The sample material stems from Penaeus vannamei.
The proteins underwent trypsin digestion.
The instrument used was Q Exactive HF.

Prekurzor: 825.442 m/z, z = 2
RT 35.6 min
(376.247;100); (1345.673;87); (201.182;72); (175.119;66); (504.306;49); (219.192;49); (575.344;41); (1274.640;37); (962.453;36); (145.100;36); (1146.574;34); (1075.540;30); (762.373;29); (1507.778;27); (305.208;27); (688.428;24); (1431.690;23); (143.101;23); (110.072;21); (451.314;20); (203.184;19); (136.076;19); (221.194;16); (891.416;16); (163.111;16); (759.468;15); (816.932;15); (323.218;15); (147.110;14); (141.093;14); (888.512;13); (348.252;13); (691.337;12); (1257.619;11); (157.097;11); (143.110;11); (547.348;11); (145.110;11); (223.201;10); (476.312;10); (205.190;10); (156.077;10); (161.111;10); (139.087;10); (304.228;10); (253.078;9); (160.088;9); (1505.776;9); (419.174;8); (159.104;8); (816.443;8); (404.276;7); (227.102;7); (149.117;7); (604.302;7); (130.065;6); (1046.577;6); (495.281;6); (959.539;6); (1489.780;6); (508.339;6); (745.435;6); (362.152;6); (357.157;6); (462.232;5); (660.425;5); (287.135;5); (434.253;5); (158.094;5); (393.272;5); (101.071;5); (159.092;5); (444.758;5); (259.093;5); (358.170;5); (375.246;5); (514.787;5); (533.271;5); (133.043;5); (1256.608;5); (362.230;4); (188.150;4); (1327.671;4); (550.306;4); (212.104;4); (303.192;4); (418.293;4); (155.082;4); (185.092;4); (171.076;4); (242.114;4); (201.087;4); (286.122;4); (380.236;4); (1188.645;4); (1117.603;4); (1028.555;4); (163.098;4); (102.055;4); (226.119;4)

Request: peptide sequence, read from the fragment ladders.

The precursor, m/z 825.442 with charge state 2+, has neutral mass 1648.869 Da.

y series, C-terminal end first, starting from the mass of water plus a proton (19.018):
y1 175.119: +156.101 = R
y ion 462.232: +287.113 = a gap that fits T + W (order open)
y ion 533.271: +71.039 = A
y ion 604.302: +71.031 = A
y ion 691.337: +87.035 = S
y ion 762.373: +71.036 = A
y ion 891.416: +129.043 = E
y ion 962.453: +71.037 = A
y ion 1075.540: +113.087 = L/I
y ion 1146.574: +71.034 = A
y ion 1274.640: +128.066 = Q
From the final y ion to the whole peptide (MH+): 375.24 = A with the terminal +304.21

b series read N-terminus first; origin at a proton (1.007):
b1 376.247: +375.240 = A with the terminal +304.21
b2 504.306: +128.059 = Q
b3 575.344: +71.038 = A
b4 688.428: +113.084 = L/I
b5 759.468: +71.040 = A
b6 888.512: +129.044 = E
b7 959.539: +71.027 = A
b8 1046.577: +87.038 = S
b9 1117.603: +71.026 = A
b10 1188.645: +71.042 = A

Putting the steps together: [iTRAQ8plex]-AQALAEASAA<287.113>R. This is not a full sequence. I and L are not distinguished.

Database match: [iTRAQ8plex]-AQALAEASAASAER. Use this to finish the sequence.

SAE accounts for the 287.113 gap (calc. 287.112).
Its calculated mass is 1648.869 Da, and the precursor gives 1648.869.

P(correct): 99%
Labelled peaks:
b1: 376.247
y1: 175.119
b2: 504.306
b3: 575.344
y13: 1274.640
y10: 962.453
y12: 1146.574
y11: 1075.540
y8: 762.373
b4: 688.428
y9: 891.416
b5: 759.468
prec-NH3^2: 816.932
b6: 888.512
a1: 348.252
y7: 691.337
y13-NH3: 1257.619
a3: 547.348
a2: 476.312
prec-H2O^2: 816.443
y6: 604.302
b8: 1046.577
b7: 959.539
y4: 462.232
y2-NH3: 287.135
y1-NH3: 158.094
imm. Q: 101.071
y3-NH3: 358.170
y5: 533.271
y13-H2O: 1256.608
AE internal: 201.087
b10: 1188.645
b9: 1117.603
b8-H2O: 1028.555
imm. E: 102.055